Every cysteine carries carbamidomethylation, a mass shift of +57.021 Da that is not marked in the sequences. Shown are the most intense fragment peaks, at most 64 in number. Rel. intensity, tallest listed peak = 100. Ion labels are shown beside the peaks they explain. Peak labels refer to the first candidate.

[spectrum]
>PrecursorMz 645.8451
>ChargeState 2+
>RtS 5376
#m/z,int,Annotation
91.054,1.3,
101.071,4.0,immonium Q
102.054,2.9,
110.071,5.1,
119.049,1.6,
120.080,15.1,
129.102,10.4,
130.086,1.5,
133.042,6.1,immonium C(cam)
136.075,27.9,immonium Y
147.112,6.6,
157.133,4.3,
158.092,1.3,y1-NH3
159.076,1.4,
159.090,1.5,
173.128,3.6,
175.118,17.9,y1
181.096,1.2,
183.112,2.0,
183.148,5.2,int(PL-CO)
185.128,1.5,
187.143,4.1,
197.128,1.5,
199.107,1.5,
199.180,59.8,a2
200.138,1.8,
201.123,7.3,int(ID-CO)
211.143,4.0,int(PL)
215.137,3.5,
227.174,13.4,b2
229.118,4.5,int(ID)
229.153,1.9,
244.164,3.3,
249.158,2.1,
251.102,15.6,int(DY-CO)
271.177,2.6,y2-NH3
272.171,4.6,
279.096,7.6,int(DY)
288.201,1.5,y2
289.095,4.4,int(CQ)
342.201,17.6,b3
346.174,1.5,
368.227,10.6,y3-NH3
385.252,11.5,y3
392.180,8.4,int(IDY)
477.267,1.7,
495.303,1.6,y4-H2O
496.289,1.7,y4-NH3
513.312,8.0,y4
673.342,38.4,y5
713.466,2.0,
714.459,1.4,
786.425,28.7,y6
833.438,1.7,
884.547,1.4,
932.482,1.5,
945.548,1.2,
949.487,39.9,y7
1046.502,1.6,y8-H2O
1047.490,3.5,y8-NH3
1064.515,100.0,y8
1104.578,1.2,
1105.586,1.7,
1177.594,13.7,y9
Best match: IIDYLCQPLR
Reliability: confident
Formula: C58H95N15O16S | Calculated mass: 1289.6802 Da | Precursor error: -3.5 ppm | Bond coverage: 9 of 9 | Protein: AP complex subunit beta (MEDL_9246, A0A8S3QFL2) | Species: Mytilus edulis | Precursor neutral mass: 1289.676 Da | Residues the ladder does not order: none

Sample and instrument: The sample was taken from Mytilus edulis. Experimental condition: material: digestive gland mitochondria; extract: phosphoprotein enrichment; treatment: hypoxia-reoxygenation (10 min anoxia, 15 min reoxygenation). Protein digestion was performed with trypsin. The instrument in this experiment was Q Exactive.